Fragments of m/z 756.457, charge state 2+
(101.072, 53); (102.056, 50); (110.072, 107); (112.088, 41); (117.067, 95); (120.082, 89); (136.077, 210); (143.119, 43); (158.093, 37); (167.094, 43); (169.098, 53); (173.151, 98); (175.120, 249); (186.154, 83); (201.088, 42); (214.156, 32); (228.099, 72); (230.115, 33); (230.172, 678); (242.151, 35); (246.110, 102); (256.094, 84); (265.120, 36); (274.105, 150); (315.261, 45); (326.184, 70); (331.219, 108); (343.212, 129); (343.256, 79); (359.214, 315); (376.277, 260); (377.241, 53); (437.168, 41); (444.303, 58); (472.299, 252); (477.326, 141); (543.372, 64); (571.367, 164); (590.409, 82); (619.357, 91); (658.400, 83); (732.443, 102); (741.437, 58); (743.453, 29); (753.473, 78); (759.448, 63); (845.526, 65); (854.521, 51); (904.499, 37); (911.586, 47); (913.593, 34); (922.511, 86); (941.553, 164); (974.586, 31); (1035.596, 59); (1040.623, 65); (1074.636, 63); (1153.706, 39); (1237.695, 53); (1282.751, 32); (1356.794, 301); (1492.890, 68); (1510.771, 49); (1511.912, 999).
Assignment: [+229.1629]-ELVSTYLTK[+229.1629] - 99%
Modified residues: a TMT 6/10/11-plex tag on the N-terminus and a TMT 6/10/11-plex tag on K9 | Matched intensity: 59% | Bonds covered: 8 of 8 | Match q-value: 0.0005 | From protein: Response regulator (H16_B1785, Q0K0A7) | Residues: 19-27 | Neutral mass: 1510.899 Da | Order not shown by the fragments: none
Explained peaks:
376.28: y1+
477.33: y2+
590.41: y3+
753.47: y4+
377.24: y4++
854.52: y5+
941.55: y6+
1040.62: y7+
1153.71: y8+
359.21: b1+
472.30: b2+
571.37: b3+
658.40: b4+
759.45: b5+
922.51: b6+
1035.60: b7+
741.44: b5-H2O+
904.50: b6-H2O+
331.22: a1+
444.30: a2+
543.37: a3+
1511.91: parent+
102.06: E immonium
136.08: Y immonium
230.17: whole tag

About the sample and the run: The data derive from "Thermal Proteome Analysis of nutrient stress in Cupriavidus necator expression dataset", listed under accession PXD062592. Source species: Cupriavidus necator H16. The sample: strain: H16; material: cells. The proteins underwent trypsin digestion. Analysis was carried out on Q Exactive. Multiply charged fragments may be listed at their singly charged m/z, since the data were charge-deconvoluted.